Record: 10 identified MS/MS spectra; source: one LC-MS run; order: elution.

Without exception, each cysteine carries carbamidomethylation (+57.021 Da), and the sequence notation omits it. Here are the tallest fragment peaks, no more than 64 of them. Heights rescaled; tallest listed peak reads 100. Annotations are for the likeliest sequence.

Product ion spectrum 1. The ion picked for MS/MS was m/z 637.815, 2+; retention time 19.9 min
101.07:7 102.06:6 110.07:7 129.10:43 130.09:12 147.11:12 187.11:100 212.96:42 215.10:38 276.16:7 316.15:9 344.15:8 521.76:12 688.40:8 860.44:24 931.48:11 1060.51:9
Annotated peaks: 101.07 = immonium Q, 102.06 = immonium E, 129.10 = y_1-18, 130.09 = y_1-17, 147.11 = y_1, 187.11 = a_2, 215.10 = b_2, 316.15 = a_3, 344.15 = b_3, 521.76 = y_10-18^2, 688.40 = y_6, 860.44 = y_8, 931.48 = y_9, 1060.51 = y_10
Match: DVEAGDQGDKLK (fairly confident)

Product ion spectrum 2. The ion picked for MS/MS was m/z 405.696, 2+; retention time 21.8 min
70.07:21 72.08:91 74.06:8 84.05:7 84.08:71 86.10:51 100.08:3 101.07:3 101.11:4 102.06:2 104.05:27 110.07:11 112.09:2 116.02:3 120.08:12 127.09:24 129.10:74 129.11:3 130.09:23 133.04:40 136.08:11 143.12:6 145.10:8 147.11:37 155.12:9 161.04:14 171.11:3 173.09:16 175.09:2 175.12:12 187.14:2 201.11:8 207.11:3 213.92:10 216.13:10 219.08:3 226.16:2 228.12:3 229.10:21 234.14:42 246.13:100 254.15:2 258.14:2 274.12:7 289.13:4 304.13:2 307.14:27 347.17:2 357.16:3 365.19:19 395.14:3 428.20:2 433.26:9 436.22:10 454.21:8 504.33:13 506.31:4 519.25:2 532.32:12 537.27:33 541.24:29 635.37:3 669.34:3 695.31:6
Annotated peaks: 74.06 = immonium T, 84.08 = immonium K-17, 86.10 = immonium L/I, 101.11 = immonium K, 104.05 = immonium M, 129.10 = y_1-18, 130.09 = y_1-17, 133.04 = a_1, 145.10 = internal TA-28, 147.11 = y_1, 173.09 = internal TA, 216.13 = y_2-18, 219.08 = internal MS, 234.14 = y_2, 246.13 = a_2, 274.12 = b_2, 304.13 = internal TAM, 347.17 = a_3, 357.16 = b_3-18, 365.19 = y_3, 428.20 = b_4-18, 436.22 = y_4, 519.25 = y_5-18, 537.27 = y_5
Match: CITAMSK (confident)

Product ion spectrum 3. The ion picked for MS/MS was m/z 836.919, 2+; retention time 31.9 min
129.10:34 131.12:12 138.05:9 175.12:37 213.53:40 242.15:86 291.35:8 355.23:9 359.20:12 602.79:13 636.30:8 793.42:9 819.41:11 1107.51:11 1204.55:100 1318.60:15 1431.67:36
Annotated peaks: 175.12 = y_1, 242.15 = b_2, 355.23 = b_3, 359.20 = y_3, 602.79 = y_12^2, 1107.51 = y_11, 1204.55 = y_12, 1318.60 = y_13, 1431.67 = y_14
Match: IQLNPSSNSQSGTPSR (fairly confident)

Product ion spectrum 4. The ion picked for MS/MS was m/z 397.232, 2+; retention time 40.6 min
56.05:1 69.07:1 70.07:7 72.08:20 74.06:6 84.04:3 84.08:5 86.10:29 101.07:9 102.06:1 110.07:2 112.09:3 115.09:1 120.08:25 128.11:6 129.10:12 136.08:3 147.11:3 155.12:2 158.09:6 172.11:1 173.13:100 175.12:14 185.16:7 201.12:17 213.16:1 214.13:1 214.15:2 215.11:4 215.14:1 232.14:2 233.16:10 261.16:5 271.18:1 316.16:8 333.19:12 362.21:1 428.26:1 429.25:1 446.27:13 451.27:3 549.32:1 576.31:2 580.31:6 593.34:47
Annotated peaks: 72.08 = immonium V, 74.06 = a_1, 86.10 = immonium L/I, 112.09 = immonium R-17, 120.08 = immonium F, 158.09 = y_1-17, 173.13 = a_2, 175.12 = y_1, 201.12 = b_2, 214.13 = y_2-18, 215.11 = y_2-17, 215.14 = internal LT, 232.14 = y_2, 233.16 = internal FL-28, 261.16 = internal FL, 316.16 = y_3-17, 333.19 = y_3, 362.21 = internal FLT, 428.26 = y_4-18, 429.25 = y_4-17, 446.27 = y_4, 576.31 = y_5-17, 593.34 = y_5
Match: TVFLTGR (confident)

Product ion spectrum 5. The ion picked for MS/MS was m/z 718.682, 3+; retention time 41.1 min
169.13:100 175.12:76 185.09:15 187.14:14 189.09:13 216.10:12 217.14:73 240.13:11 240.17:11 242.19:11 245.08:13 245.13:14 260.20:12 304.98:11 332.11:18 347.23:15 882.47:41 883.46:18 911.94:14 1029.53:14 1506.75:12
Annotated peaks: 216.10 = internal TGG, 217.14 = a_2, 242.19 = y_2-18, 245.13 = b_2, 260.20 = y_2, 347.23 = y_3, 882.47 = y_8, 911.94 = y_17^2, 1029.53 = y_9, 1506.75 = y_13
Match: IMSTGGTPDQHFPSDHVSIK (fairly confident)

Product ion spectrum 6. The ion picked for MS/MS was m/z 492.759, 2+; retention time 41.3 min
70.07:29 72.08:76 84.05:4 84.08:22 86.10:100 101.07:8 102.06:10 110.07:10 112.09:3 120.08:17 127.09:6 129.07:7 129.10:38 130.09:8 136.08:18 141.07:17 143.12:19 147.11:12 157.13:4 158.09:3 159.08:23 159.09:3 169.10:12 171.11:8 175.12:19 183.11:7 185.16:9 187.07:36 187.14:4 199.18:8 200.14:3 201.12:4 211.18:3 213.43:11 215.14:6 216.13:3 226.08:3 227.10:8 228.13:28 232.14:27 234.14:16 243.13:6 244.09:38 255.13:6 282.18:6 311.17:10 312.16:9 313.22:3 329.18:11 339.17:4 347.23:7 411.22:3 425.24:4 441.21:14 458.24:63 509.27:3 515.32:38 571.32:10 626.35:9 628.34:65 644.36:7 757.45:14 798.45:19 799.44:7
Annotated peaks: 70.07 = immonium P, 84.05 = immonium E-18, 86.10 = immonium L/I, 102.06 = immonium E, 112.09 = immonium R-17, 143.12 = internal GL-28, 158.09 = y_1-17, 159.08 = a_2, 171.11 = internal GL, 175.12 = y_1, 187.07 = b_2, 226.08 = b_3-18, 227.10 = internal PE, 228.13 = internal GLG, 232.14 = y_2, 244.09 = b_3, 339.17 = b_4-18, 441.21 = y_4-17, 458.24 = y_4, 509.27 = b_6-18, 571.32 = y_5, 628.34 = y_6, 798.45 = y_8
Match: GEGLGLPEGR (confident)

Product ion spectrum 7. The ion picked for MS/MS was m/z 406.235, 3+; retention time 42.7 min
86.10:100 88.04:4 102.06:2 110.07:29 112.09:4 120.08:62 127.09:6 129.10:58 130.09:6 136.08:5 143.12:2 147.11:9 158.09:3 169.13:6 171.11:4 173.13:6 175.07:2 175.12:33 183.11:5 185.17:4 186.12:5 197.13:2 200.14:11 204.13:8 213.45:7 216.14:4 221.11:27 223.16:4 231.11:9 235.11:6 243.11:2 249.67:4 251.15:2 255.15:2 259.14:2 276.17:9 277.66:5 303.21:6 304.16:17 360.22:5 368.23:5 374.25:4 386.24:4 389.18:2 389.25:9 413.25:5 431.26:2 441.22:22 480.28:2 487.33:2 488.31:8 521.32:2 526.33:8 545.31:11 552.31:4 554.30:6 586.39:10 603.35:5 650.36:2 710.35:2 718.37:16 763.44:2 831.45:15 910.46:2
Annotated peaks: 86.10 = immonium L/I, 88.04 = immonium D, 112.09 = immonium R-17, 143.12 = a_2, 158.09 = y_1-17, 171.11 = b_2, 175.12 = y_1, 186.12 = y_3-18^2, 259.14 = y_2-17, 276.17 = y_2, 368.23 = b_4-18, 386.24 = b_4, 389.25 = y_3, 480.28 = y_8^2, 488.31 = y_4, 552.31 = y_10^2, 603.35 = y_5, 718.37 = y_6, 831.45 = y_7
Match: IGSKLDDVLTR (confident)

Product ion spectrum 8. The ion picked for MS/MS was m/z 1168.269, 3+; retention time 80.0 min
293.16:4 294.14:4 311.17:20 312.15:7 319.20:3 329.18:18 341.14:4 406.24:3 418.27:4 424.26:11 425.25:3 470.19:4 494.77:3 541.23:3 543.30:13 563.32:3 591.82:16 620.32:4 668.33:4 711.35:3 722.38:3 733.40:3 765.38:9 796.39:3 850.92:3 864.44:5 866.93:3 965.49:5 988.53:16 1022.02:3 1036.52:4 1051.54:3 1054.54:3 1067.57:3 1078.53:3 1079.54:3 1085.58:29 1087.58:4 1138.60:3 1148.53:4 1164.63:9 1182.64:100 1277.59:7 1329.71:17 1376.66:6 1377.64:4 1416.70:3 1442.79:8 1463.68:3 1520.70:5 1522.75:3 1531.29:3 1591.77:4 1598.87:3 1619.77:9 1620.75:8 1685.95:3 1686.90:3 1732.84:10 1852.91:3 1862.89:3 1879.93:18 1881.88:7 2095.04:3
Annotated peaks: 311.17 = b_3-18, 312.15 = b_3-17, 319.20 = y_3, 329.18 = b_3, 341.14 = internal PDQ, 418.27 = y_4, 424.26 = b_4-18, 470.19 = internal PDQE, 494.77 = y_10^2, 541.23 = internal PDQEA, 543.30 = y_11^2, 563.32 = internal PPPGTI, 591.82 = y_12^2, 620.32 = y_6, 765.38 = b_7-17, 850.92 = b_16-18^2, 988.53 = y_10, 1022.02 = b_20-18^2, 1067.57 = y_11-18, 1085.58 = y_11, 1164.63 = y_12-18, 1182.64 = y_12, 1329.71 = y_13, 1442.79 = y_14, 1531.29 = y_30^2, 1598.87 = y_16
Match: QVTLPDQEASNGVIHEVSGVLFPPPGTISDVTAK (fairly confident)

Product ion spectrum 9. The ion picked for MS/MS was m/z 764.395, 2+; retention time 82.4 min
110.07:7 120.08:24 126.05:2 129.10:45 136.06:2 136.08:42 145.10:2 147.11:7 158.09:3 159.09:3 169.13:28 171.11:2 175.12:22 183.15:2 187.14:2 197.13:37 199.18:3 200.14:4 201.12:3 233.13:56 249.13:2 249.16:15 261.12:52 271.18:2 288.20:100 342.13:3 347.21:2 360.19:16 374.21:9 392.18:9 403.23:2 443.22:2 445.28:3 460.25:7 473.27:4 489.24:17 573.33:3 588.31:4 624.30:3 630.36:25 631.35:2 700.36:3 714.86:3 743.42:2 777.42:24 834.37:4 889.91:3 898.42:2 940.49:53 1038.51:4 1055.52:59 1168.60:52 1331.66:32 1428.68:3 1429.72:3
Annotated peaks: 120.08 = immonium F, 136.08 = immonium Y, 158.09 = y_1-17, 169.13 = a_2, 171.11 = internal GL, 175.12 = y_1, 197.13 = b_2, 233.13 = internal PY-28, 261.12 = internal PY, 271.18 = y_2-17, 288.20 = y_2, 360.19 = b_3, 374.21 = internal PYI, 392.18 = internal YID, 403.23 = y_3, 443.22 = y_4-17, 445.28 = a_4, 460.25 = y_4, 473.27 = b_4, 489.24 = internal PYID, 573.33 = y_5, 588.31 = b_5, 630.36 = y_6, 714.86 = y_12^2, 777.42 = y_7, 940.49 = y_8, 1055.52 = y_9, 1168.60 = y_10, 1331.66 = y_11
Match: VPYIDYFGLGDLR (confident)

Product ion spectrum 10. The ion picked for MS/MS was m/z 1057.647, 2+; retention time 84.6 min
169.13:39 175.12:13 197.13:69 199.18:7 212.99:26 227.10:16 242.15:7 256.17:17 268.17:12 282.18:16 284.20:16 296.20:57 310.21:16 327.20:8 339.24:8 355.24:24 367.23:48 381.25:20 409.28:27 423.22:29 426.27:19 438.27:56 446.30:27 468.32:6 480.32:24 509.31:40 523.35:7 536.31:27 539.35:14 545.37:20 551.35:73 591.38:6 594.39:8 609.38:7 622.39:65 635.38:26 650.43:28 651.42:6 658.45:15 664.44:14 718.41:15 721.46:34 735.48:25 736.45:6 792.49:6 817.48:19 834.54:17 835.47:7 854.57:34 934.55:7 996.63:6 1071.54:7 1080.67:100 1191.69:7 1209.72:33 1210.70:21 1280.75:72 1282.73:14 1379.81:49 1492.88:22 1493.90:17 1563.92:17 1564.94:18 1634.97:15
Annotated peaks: 169.13 = internal PV-28, 197.13 = internal PV, 227.10 = internal EP, 242.15 = internal VAA, 256.17 = internal AAL, 268.17 = internal APV, 282.18 = b_3, 284.20 = internal ALV, 296.20 = internal PVV, 310.21 = internal PVI, 355.24 = internal VAAL, 367.23 = internal APVV, 381.25 = b_4, 409.28 = internal PVIV, 423.22 = internal PEPV, 438.27 = internal PVVAA, 446.30 = y_4, 480.32 = b_5, 536.31 = internal PEPVI, 545.37 = y_5, 551.35 = b_6, 594.39 = a_7, 622.39 = b_7, 635.38 = internal PEPVIV, 658.45 = y_6, 735.48 = b_8, 834.54 = b_9, 854.57 = y_8, 1080.67 = y_10, 1191.69 = y_11-18, 1209.72 = y_11, 1280.75 = y_12, 1379.81 = y_13, 1492.88 = y_14, 1563.92 = y_15, 1634.97 = y_16
Match: IAPVVAALVAEPEPVIVTVVK (confident)

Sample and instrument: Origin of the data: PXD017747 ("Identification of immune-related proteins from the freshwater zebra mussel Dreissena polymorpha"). The sample was prepared from Dreissena polymorpha. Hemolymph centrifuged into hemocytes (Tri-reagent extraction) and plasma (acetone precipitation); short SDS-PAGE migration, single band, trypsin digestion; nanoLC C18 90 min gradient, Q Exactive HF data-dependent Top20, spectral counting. Digestion protease: trypsin. The mass spectrometer was Q Exactive HF.